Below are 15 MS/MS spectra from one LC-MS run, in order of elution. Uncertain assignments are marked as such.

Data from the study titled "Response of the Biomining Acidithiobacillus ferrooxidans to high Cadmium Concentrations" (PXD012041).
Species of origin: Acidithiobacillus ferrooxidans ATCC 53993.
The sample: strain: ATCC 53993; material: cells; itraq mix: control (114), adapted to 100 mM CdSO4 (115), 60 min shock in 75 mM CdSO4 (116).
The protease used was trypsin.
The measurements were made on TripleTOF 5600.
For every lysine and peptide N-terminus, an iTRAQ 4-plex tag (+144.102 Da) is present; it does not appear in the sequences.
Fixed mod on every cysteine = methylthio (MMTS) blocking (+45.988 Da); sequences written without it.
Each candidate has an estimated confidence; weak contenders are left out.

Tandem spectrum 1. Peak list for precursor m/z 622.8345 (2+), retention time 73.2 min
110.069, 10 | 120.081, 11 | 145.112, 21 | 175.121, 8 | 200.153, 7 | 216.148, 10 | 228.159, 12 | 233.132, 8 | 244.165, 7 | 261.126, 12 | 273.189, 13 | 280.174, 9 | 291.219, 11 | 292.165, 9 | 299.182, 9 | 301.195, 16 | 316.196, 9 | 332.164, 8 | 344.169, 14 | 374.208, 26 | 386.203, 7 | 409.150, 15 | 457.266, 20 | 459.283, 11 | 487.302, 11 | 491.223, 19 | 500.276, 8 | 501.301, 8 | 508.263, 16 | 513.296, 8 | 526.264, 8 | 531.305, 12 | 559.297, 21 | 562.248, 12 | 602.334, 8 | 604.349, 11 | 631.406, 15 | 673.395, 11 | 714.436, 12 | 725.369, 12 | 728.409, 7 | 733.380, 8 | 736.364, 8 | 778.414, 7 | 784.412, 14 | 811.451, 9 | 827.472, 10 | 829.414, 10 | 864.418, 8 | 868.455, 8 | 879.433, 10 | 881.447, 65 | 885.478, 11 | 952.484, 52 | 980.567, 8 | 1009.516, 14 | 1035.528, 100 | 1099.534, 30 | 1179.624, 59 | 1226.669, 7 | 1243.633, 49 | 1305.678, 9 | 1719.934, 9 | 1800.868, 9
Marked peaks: -
Best candidate: no confident match

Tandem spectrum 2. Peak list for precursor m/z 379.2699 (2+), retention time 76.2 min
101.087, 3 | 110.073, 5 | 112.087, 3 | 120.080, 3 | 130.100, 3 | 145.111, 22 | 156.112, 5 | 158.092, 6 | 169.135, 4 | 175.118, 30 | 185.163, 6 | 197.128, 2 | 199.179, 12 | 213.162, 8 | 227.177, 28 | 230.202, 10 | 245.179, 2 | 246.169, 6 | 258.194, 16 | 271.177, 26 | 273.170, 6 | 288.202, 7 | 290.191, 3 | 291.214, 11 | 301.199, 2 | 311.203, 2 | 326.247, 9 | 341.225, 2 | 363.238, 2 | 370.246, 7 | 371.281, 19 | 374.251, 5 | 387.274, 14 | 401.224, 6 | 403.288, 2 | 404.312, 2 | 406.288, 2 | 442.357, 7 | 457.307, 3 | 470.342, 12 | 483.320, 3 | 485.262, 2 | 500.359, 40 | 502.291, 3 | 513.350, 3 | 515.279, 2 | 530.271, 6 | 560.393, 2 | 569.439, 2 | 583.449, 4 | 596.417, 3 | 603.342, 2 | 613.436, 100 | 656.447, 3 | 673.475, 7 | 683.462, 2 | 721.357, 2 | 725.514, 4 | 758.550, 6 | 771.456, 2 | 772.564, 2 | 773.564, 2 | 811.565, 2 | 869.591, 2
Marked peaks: -
Best candidate: no peptide assigned

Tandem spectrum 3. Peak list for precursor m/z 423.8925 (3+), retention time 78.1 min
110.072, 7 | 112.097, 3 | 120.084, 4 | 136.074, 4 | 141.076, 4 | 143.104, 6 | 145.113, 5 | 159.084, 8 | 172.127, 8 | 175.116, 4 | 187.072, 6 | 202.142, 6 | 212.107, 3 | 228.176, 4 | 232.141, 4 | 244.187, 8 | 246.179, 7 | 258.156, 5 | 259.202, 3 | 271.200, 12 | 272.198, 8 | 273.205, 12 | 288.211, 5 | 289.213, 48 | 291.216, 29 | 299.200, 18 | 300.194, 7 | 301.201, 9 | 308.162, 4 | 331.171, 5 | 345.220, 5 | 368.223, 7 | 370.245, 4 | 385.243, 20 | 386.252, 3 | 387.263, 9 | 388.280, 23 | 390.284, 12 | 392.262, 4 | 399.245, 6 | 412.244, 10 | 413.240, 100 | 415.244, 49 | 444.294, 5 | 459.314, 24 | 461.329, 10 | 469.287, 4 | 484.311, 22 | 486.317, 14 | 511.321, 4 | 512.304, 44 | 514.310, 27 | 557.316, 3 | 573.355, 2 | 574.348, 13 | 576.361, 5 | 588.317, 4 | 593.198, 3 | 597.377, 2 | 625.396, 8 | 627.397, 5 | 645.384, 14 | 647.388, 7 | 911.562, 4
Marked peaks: -
Best candidate: no confident match

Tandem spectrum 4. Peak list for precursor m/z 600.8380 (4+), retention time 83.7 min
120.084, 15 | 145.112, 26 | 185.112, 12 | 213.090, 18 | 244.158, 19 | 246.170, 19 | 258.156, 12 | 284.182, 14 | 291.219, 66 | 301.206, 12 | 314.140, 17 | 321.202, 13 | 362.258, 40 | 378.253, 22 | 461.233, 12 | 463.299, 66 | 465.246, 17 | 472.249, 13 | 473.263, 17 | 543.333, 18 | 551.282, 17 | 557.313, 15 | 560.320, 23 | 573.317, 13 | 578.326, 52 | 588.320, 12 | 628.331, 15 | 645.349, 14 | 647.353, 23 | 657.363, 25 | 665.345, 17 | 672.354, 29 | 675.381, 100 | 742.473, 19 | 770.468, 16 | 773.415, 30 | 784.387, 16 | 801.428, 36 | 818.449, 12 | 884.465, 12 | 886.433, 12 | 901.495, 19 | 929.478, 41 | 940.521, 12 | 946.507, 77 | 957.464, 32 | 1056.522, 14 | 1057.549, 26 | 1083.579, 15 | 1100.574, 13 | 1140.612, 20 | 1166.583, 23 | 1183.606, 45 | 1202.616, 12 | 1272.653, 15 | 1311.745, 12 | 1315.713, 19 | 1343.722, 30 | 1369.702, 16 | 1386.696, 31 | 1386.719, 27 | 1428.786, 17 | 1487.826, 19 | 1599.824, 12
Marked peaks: -
Best candidate: not identified

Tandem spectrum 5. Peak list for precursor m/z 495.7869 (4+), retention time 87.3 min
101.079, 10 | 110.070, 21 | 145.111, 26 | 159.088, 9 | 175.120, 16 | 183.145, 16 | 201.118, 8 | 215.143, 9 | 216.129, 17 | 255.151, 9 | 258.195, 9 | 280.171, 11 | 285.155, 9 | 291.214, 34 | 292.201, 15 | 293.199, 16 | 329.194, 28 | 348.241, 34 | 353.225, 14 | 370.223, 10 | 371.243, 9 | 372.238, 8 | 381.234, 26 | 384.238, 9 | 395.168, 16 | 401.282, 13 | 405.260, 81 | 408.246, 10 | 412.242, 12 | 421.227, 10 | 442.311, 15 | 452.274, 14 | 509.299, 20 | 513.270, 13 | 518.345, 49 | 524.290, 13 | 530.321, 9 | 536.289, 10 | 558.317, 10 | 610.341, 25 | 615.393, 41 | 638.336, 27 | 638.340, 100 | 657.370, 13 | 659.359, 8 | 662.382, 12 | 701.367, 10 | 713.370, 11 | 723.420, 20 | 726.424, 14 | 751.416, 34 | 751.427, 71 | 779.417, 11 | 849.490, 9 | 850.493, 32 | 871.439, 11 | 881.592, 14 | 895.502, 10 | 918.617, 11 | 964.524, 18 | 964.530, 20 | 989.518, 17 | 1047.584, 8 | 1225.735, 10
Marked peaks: 175.120: y1, 401.282: y3, 530.321: y4, 659.359: y5, 662.382: y11^2, 657.370: b5, 329.194: b5^2, 255.151: b2-H2O, 412.242: b3-NH3, 849.490: b7-H2O
Best candidate: AGRLDPLIGRQEELIR, about even

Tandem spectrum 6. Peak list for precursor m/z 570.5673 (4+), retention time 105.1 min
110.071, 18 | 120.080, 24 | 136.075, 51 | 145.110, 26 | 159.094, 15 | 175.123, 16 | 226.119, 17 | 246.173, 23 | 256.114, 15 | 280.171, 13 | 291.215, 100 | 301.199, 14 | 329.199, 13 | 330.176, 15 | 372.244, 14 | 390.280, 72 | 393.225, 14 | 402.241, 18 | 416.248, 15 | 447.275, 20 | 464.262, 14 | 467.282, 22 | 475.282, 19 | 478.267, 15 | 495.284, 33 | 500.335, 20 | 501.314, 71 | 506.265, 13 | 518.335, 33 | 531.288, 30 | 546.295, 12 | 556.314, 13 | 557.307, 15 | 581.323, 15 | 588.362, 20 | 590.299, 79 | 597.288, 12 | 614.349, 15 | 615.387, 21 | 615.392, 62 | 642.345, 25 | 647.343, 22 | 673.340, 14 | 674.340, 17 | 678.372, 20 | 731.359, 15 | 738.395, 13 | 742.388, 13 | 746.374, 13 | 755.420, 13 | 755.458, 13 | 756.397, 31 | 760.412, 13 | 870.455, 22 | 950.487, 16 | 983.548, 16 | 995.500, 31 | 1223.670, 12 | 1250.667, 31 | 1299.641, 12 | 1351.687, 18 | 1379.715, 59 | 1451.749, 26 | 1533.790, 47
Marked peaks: -
Best candidate: no confident match

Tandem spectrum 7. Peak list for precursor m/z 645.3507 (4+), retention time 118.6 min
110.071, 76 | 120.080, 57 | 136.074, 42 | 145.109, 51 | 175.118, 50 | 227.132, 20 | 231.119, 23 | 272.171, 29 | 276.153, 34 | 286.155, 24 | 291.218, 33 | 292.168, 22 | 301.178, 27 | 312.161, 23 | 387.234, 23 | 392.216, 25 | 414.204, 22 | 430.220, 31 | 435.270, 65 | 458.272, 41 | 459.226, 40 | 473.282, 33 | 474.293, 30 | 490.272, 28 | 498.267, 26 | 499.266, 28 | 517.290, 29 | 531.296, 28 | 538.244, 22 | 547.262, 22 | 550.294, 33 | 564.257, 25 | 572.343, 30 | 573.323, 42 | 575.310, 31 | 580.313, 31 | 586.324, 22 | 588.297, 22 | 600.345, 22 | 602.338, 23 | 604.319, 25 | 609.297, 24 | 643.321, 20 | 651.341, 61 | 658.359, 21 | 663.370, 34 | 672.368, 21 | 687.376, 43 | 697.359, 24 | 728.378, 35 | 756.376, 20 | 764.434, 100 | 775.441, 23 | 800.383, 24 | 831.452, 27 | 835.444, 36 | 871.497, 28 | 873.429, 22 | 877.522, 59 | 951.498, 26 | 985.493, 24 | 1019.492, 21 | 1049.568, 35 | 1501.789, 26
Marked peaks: -
Best candidate: not identified

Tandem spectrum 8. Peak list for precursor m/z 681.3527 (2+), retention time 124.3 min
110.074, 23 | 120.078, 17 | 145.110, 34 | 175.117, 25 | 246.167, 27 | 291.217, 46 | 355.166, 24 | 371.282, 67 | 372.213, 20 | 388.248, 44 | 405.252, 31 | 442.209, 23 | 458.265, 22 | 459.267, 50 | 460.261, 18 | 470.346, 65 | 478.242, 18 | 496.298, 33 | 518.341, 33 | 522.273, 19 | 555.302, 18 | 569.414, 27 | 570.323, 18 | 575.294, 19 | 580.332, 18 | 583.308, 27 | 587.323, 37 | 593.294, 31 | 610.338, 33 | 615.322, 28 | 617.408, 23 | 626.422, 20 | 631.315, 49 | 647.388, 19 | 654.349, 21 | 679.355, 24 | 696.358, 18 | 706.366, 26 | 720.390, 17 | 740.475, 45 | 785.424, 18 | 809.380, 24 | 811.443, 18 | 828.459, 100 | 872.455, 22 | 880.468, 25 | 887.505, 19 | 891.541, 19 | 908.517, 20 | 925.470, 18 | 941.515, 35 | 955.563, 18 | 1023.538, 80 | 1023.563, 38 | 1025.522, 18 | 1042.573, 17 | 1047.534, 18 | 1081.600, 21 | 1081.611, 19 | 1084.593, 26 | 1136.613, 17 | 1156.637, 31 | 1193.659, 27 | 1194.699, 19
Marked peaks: -
Best candidate: unidentified

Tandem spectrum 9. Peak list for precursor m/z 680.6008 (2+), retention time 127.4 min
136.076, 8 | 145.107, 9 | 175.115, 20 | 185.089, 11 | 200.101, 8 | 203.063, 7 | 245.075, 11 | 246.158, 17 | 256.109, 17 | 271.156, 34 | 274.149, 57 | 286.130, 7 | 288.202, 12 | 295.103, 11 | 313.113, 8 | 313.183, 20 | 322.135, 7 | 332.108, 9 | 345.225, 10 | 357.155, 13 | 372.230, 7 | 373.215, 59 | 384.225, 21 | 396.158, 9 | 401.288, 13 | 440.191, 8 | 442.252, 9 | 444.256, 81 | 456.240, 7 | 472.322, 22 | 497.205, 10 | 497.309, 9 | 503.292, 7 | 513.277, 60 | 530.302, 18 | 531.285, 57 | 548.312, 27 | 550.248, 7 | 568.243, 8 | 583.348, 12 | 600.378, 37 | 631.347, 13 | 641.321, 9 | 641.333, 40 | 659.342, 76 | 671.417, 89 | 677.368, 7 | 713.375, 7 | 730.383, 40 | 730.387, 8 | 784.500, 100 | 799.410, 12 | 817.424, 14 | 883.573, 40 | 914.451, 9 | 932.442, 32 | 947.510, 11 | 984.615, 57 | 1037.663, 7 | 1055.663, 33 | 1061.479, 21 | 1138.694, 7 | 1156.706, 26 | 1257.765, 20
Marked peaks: -
Best candidate: none found

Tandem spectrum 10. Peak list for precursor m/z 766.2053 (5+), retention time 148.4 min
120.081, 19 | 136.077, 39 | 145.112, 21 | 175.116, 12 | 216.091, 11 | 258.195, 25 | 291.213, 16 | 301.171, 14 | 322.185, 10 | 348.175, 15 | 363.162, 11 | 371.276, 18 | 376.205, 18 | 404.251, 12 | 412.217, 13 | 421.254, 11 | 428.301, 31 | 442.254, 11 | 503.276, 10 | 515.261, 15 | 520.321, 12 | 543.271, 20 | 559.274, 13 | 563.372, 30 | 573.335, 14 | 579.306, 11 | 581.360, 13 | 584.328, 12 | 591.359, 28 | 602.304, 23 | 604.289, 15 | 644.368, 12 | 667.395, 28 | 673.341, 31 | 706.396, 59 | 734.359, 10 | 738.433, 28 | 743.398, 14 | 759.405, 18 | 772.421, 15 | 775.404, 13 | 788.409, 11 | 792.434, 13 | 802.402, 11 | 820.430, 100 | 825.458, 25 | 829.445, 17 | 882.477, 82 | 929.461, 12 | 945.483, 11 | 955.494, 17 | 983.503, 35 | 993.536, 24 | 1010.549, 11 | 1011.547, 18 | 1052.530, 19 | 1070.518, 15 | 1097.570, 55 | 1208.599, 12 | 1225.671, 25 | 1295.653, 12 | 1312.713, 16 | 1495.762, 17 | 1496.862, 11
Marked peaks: 291.213: y1, 1496.862: y11, 602.304: b4, 673.341: b5, 772.421: b6, 829.445: b7, 503.276: a3, 120.081: immonium F, 136.077: immonium Y
Best candidate: AEWAAVGAGNGFIGVPSPDYNLPSSYGSLELKK, about even

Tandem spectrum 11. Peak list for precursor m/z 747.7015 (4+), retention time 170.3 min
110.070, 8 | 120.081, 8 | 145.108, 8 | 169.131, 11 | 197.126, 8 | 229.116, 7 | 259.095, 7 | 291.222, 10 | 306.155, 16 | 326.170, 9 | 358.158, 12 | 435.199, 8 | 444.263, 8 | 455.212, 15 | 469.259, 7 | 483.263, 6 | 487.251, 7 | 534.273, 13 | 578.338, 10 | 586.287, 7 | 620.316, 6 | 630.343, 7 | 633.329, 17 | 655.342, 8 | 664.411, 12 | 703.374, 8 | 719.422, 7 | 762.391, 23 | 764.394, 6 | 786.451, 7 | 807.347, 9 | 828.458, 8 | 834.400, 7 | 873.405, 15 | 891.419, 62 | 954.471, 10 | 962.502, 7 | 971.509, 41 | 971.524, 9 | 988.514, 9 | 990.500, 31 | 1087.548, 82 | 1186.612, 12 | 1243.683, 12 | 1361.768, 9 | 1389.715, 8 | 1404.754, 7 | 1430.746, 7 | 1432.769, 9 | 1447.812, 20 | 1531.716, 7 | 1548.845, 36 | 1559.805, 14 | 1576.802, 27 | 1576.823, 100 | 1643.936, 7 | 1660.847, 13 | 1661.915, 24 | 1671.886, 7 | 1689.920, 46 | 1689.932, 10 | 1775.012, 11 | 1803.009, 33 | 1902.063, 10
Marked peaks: 1643.936: b14, 664.411: y11-NH3^2, 120.081: immonium F, 145.108: tag ion
Best candidate: MELPTGSLIIIAFLVSLVVLTGVWK, about even

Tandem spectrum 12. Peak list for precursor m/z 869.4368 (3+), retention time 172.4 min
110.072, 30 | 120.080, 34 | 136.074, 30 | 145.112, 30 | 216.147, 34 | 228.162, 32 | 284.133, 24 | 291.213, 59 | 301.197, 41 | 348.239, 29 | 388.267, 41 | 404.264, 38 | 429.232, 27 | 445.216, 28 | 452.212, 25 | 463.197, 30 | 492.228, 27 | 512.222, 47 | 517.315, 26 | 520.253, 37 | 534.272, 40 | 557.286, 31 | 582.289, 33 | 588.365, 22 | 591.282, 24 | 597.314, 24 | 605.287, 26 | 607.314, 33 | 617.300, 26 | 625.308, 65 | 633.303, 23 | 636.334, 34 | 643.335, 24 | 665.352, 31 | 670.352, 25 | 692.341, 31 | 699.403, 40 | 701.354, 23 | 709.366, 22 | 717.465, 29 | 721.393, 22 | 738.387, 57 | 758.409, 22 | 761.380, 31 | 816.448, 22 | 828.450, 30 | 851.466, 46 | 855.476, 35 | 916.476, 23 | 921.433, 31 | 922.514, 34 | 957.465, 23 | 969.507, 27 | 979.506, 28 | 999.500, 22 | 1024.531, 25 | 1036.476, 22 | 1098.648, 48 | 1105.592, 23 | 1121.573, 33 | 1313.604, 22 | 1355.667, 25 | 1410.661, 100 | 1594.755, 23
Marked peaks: 291.213: y1, 348.239: y2, 851.466: y6, 597.314: y9^2, 120.080: immonium F, 136.074: immonium Y
Best candidate: TFLTYDALGSEADVQMLMQGK, about even

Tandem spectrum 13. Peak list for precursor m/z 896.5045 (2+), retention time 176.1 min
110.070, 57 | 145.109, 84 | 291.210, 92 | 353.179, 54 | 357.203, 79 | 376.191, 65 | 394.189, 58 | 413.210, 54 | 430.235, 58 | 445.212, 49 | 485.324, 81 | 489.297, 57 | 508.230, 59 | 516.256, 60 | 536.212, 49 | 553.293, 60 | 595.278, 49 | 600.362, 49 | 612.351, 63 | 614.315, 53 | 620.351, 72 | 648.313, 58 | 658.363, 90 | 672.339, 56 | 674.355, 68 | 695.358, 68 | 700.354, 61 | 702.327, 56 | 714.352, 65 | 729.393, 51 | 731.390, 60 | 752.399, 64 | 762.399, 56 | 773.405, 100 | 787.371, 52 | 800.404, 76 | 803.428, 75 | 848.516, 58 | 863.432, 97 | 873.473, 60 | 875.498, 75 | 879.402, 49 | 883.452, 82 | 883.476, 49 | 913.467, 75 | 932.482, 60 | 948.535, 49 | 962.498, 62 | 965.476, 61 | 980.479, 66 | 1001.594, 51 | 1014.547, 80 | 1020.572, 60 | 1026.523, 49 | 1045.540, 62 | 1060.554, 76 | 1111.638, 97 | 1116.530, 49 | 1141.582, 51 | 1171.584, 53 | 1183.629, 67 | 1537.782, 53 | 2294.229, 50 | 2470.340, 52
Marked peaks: -
Best candidate: unknown

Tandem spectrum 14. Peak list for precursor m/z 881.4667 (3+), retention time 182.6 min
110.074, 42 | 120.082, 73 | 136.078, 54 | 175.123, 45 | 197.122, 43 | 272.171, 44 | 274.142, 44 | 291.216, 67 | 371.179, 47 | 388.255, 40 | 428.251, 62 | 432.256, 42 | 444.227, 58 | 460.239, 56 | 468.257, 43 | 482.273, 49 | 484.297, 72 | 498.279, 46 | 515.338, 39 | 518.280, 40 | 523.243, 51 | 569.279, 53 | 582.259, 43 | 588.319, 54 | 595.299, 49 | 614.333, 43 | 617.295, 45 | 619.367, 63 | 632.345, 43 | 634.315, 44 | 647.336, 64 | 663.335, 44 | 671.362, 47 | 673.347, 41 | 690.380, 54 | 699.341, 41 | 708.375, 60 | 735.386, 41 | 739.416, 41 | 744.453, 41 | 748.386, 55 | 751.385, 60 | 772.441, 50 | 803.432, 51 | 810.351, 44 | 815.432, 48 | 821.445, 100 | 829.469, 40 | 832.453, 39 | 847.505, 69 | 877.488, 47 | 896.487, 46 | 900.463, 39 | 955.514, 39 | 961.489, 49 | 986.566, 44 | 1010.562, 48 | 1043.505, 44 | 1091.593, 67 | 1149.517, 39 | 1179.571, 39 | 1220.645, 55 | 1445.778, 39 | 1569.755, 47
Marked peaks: -
Best candidate: no confident match

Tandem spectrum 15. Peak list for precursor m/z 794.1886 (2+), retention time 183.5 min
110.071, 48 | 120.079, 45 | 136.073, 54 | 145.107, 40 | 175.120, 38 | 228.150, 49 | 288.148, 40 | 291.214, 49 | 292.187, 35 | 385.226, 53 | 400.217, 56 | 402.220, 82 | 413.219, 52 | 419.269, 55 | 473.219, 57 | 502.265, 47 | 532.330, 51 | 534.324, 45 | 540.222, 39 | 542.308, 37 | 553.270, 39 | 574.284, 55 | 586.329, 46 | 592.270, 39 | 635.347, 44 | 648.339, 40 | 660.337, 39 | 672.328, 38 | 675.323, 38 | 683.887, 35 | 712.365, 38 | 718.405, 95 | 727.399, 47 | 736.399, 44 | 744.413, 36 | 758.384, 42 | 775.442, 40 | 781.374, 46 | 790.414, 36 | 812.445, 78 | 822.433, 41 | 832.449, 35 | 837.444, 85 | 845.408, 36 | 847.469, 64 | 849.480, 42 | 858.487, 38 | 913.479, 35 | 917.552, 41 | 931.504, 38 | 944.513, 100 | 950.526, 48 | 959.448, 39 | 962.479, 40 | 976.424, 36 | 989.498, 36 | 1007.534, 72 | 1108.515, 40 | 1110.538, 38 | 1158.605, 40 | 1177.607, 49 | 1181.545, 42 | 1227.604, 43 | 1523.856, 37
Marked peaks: -
Best candidate: no peptide assigned